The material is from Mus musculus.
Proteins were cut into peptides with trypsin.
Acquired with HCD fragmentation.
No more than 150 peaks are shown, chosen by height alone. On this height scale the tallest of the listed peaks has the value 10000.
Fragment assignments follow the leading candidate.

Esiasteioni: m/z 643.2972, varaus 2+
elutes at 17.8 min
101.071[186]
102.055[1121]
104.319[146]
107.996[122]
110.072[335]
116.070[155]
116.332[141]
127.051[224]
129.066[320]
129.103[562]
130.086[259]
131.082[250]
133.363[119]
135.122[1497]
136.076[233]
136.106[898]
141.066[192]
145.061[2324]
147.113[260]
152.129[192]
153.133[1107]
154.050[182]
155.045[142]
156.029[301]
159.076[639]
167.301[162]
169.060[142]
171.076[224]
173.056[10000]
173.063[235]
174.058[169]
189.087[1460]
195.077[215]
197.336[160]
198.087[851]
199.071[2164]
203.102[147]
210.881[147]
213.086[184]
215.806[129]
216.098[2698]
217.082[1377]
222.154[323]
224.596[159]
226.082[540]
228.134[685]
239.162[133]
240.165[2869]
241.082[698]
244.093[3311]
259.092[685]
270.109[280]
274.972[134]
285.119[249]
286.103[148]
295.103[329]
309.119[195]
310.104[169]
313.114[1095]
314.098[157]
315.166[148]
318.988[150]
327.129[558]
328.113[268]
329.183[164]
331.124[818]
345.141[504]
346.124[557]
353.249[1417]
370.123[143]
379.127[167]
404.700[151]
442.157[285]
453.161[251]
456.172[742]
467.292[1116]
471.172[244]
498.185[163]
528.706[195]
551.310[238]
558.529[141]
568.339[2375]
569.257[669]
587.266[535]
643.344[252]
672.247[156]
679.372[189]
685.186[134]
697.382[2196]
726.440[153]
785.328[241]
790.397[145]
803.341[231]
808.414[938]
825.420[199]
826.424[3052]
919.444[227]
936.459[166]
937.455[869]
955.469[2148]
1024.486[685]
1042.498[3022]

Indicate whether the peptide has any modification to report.
Yep: a heavy SILAC label on K12.

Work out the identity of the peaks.
153.13: y1
240.17: y2
353.25: y3
467.29: y4
568.34: y5
697.38: y6
826.42: y7
955.47: y8
1042.50: y9
173.06: b2
244.09: b3
331.12: b4
135.12: y1-H2O
136.11: y1-NH3
222.15: y2-H2O
551.31: y5-NH3
679.37: y6-H2O
808.41: y7-H2O
937.46: y8-H2O
1024.49: y9-H2O
155.05: b2-H2O
226.08: b3-H2O
313.11: b4-H2O
442.16: b5-H2O
145.06: a2
216.10: a3
101.07: int GA-CO
129.07: int GA
131.08: int AS-CO
141.07: int AS-H2O
159.08: int AS
189.09: int SE-CO
199.07: int SE-H2O
217.08: int SE
228.13: int NL
241.08: int EE-H2O
259.09: int EE
315.17: int NLS
327.13: int ETN-H2O
328.11: int SEE-H2O
329.18: int TNL
345.14: int ETN
346.12: int SEE
102.06: Imm-E
174.06: b2 13C

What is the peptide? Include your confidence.
DGASEEETNLSK[Label:13C(6)] (very high, 99%)

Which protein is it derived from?
Carboxylesterase 1D (Ces1d, Q8VCT4), residues 481 to 492.

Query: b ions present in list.
b2, b3 and b4.